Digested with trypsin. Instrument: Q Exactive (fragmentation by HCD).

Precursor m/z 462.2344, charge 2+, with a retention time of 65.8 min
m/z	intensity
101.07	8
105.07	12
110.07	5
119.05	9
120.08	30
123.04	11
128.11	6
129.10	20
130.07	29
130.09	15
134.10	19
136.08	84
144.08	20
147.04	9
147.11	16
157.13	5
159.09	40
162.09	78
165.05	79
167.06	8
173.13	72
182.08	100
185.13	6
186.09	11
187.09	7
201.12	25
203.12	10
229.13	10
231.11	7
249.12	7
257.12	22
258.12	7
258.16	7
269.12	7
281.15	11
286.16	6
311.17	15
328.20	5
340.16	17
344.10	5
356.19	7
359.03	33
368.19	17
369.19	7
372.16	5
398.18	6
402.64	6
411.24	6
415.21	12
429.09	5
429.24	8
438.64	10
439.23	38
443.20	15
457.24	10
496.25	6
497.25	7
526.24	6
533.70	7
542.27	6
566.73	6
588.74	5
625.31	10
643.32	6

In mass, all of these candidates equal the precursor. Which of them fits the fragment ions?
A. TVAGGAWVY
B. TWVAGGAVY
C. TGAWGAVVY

Choice A (TVAGGAWVY).

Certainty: 0.98
Fragment ions: imm(Y) at 136.08 | imm(W) at 159.09 | a2 at 173.13 | y1 at 182.08 | internal-AGG at 186.09 | b2 at 201.12 | internal-AGGA at 257.12 | y2 at 281.15 | b4-H2O at 311.17 | b5-H2O at 368.19 | internal-GGAW at 372.16 | a6 at 429.24 | b6-H2O at 439.23 | b6 at 457.24 | b7-H2O at 625.31 | b7 at 643.32